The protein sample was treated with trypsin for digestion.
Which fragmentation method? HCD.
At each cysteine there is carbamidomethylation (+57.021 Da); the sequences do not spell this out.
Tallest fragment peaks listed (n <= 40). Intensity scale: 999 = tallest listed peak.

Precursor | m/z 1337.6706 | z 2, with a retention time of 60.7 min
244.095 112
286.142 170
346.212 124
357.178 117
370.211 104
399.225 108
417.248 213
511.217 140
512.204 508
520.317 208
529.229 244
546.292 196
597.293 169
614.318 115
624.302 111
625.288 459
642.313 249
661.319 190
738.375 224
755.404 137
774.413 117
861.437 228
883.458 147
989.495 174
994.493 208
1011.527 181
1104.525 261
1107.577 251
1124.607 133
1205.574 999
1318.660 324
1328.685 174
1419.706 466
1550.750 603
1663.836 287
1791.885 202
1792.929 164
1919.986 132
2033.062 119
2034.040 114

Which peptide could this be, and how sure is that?
- QDIGDILQQIMTITDQSLDEAQAK, probability 99%

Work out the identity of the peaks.
b2 (244.10) | internal DIG (286.14) | y3 (346.21) | b3 (357.18) | internal LQQ (370.21) | internal IGDI (399.23) | y4 (417.25) | b5-H2O (511.22) | b5-NH3 (512.20) | b5 (529.23) | y5 (546.29) | a6 (614.32) | b6-H2O (624.30) | b6-NH3 (625.29) | b6 (642.31) | y6 (661.32) | b7-NH3 (738.38) | b7 (755.40) | y7 (774.41) | y8 (861.44) | b8 (883.46) | y9 (989.50) | b9-NH3 (994.49) | b9 (1011.53) | y10 (1104.53) | b10-NH3 (1107.58) | b10 (1124.61) | y11 (1205.57) | y12 (1318.66) | y13 (1419.71) | y14 (1550.75) | y15 (1663.84) | y16 (1791.89)